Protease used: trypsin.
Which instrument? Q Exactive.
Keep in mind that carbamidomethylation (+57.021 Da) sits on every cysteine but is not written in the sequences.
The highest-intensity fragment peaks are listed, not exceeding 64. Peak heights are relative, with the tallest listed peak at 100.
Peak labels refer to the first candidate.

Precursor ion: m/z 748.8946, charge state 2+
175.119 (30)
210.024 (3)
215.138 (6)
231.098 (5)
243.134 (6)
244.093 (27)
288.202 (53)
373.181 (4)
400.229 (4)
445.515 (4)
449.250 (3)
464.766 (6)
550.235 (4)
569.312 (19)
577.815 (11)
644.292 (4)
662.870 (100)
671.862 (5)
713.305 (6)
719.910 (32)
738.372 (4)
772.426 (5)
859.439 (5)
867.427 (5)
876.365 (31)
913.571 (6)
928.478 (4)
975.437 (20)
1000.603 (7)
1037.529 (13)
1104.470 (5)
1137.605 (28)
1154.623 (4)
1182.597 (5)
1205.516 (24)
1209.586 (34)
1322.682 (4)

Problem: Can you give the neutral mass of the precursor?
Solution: (m/z − 1.00728) × 2 = 1495.775 Da.

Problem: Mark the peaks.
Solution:
  175.119 y(1) +R
  288.202 y(2) +I
  772.426 y(7)
  464.766 y(8)(2+) +R
  1154.623 y(10) +PE
  577.815 y(10)(2+)
  662.870 y(12)(2+) +AV
  244.093 b(3) +GDA
  1209.586 b(12)
  1322.682 b(13) +I
  1137.605 y(10)-NH3
  569.312 y(10)-NH3(2+)
  215.138 internal-EI-CO
  243.134 internal-EI

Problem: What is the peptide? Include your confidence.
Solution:
#1 GDAVPERLNGAEIR | 99%

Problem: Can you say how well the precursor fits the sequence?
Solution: The calculated value is m/z 748.8944, and the resulting error is +0.2 ppm.

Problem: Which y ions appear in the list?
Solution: y1, y2, y7, y8, y10 and y12.

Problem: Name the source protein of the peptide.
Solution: Uncharacterized protein isoform X1 (LOC106581124, A0ABM3DIW4), residues 101 to 114 (not unique: other genes encoding it, 1).